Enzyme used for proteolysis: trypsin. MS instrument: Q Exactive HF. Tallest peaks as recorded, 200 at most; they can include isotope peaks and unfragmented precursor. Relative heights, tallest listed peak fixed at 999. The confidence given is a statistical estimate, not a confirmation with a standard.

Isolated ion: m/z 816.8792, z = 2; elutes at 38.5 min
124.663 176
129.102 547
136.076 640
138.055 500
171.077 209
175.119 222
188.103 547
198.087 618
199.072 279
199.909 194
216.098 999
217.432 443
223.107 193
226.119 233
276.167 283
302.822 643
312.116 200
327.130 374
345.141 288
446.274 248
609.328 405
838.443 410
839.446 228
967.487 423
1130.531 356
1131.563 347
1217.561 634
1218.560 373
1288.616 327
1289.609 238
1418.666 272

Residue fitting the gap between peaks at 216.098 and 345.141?
With a residue mass of 129.043, glutamate (E) matches the gap of 129.043.

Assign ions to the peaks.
{"175.119": "y1 +R", "276.167": "y2 +T", "446.274": "y4 +GI", "838.443": "y7 +TQY", "967.487": "y8 +E", "1288.616": "y11 +ASY", "216.098": "b2 +NT", "345.141": "b3 +E", "198.087": "b2-H2O", "199.072": "b2-NH3", "327.130": "b3-H2O", "188.103": "a2", "136.076": "immonium Y", "839.446": "y7 13C", "1289.609": "y11 13C"}

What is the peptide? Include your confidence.
NTEASYETQYGITR
Certainty: 0.99

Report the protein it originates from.
Alpha-mannosidase (IFM46972_03343, A0A8H3NH76, Aspergillus udagawae), residues 862 to 875 (other genes whose proteins hold it: 6).

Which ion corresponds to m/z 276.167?
Assignment for m/z 276.167: y2, i.e. the last 2 residues (TR), charge 1+.

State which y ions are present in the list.
y1, y2, y4, y7, y8 and y11.